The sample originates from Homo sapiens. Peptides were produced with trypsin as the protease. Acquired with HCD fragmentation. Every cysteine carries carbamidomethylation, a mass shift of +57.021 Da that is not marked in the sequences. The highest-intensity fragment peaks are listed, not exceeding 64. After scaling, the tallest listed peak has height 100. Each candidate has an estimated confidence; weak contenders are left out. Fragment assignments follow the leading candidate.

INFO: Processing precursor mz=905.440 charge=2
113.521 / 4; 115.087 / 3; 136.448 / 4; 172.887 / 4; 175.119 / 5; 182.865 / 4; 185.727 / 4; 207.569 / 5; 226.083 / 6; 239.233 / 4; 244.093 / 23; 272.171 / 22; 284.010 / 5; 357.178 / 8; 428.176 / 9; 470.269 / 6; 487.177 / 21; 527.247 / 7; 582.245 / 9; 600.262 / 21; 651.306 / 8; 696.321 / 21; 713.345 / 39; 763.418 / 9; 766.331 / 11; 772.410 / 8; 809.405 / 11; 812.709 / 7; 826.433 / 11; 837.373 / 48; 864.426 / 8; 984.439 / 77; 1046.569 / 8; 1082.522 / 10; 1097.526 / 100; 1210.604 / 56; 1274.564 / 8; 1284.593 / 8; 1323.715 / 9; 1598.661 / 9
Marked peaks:
mz,ion
175.119,y1
272.171,y2
651.306,y5
766.331,y6
837.373,y7
984.439,y8
1097.526,y9
1210.604,y10
244.093,b2
487.177,b4
600.262,b5
713.345,b6
826.433,b7
226.083,b2-H2O
582.245,b5-H2O
696.321,b6-NH3
809.405,b7-NH3
357.178,internal N[+0.9840]QL
Top hit: NEN[+0.9840]QLIIFADDTYPR, probability 55% / NENQ[+0.9840]LIIFADDTYPR, probability 45%
From protein: Splicing factor 3B subunit 3 (SF3B3, Q15393) | Residues: 1017-1031 | Protein's organism: Homo sapiens | Precursor neutral mass: 1808.865 Da